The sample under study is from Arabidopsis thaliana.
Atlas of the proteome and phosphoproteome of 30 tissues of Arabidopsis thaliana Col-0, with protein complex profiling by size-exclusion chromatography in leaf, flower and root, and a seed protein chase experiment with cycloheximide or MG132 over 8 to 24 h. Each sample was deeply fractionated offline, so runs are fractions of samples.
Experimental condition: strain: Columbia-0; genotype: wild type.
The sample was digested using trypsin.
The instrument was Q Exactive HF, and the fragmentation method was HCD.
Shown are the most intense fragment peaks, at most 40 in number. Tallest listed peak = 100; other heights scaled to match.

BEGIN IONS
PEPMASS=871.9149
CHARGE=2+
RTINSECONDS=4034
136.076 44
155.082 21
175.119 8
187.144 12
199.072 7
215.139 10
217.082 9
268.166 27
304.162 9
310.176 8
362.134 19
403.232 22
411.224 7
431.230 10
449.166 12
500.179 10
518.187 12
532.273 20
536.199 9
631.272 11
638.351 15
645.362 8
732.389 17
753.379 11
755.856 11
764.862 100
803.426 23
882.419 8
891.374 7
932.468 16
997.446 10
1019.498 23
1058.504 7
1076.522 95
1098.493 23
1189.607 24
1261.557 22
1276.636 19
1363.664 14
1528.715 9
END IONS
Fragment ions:
175.119 → y1 +R
304.162 → y2 +E
403.232 → y3 +V
532.273 → y4 +E
645.362 → y5 +I
732.389 → y6 +S
803.426 → y7 +A
932.468 → y8 +E
1019.498 → y9 +S
1076.522 → y10 +G
1189.607 → y11 +L
1276.636 → y12 +S
1363.664 → y13 +S
217.082 → b2 +ES
1058.504 → y10-H2O
199.072 → b2-H2O
362.134 → b3-H2O
449.166 → b4-H2O
536.199 → b5-H2O
136.076 → immonium Y
Peptide candidates:
1) ESYSSLGSEASIEVER: 90%
Calculated mass: 1741.8006 Da | Backbone bonds with an ion: 14 of 15 | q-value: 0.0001 | Observed mass: 1741.815 Da